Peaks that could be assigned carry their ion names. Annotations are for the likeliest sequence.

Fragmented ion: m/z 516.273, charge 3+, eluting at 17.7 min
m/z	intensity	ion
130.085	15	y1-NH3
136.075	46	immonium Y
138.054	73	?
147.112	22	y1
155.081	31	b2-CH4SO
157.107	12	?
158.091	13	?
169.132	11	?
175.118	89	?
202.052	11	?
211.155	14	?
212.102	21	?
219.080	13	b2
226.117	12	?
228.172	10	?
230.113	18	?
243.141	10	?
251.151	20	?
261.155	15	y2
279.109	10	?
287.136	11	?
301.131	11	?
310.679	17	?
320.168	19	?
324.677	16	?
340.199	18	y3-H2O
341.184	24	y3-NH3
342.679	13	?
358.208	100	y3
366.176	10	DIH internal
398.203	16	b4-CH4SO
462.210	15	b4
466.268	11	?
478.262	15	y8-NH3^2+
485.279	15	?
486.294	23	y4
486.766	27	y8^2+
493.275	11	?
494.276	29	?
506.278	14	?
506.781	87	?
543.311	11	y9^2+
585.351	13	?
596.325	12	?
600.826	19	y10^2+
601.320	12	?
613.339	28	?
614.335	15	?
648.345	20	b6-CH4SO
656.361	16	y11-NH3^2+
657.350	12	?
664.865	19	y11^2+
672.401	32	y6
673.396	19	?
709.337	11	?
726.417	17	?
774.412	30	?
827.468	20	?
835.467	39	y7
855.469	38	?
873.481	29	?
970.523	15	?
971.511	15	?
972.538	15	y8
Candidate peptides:
  AM[Oxidation]KDIHYSVKPNK | 0.99
Modifications: oxidation on M2 | Formula: C68H111N19O20S | Matched intensity: 39% | Bond coverage: 10 of 12 | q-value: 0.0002 | Protein: Ribosome maturation protein SBDS (Sbds, P70122) | Order not shown by the fragments: A1-M2, S8-V9
Likely also present: RVTQQLER (2+, m/z 515.29): y1 = 175.12, b4 = 485.28, b5 = 613.34, y6 = 774.41, b7 = 855.47, y7 = 873.48

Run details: The sample was obtained from Mus musculus. Sample details: material: cerebral cortex; treatment: naive (no nerve injury); fraction: 5. Proteins were subjected to digestion with trypsin. Spectra were acquired by HCD fragmentation; the instrument was Orbitrap Fusion.